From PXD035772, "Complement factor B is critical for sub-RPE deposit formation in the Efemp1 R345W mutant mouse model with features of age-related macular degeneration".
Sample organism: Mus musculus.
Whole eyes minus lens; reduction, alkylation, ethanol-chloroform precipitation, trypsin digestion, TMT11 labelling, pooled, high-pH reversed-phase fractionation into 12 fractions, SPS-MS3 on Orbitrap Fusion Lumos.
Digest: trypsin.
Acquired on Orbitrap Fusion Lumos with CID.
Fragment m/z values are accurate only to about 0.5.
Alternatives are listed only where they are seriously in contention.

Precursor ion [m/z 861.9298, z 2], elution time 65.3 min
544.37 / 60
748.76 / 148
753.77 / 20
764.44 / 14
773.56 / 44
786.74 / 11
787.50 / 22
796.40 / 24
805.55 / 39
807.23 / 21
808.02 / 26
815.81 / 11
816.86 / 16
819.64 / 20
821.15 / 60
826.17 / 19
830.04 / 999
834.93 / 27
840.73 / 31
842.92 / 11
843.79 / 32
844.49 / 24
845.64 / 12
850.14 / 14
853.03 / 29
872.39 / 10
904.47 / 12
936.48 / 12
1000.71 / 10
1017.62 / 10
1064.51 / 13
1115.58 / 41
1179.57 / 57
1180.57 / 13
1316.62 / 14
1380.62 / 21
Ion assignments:
y(4) 544.37
y(6) 787.50
b(11)++ 796.40
prec-H2O++ 853.03
b(6) 936.48
b(7) 1064.51
b(8) 1179.57
b(8) iso1 1180.57
y(11) 1380.62
Assignment: (+229.16)-LSEM(+15.99)TEQDQQRL
Estimated probability: 90%
PTMs: a TMT 6/10/11-plex tag on the N-terminus and oxidation on M4
Chemical formula: C67[13C]4H120N19[15N]O27S
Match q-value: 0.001
From protein: Creatine kinase S-type, mitochondrial (Ckmt2, Q6P8J7)
Residues: 210-221
Precursor neutral mass: 1721.845 Da
Termini: one end was not made by the enzyme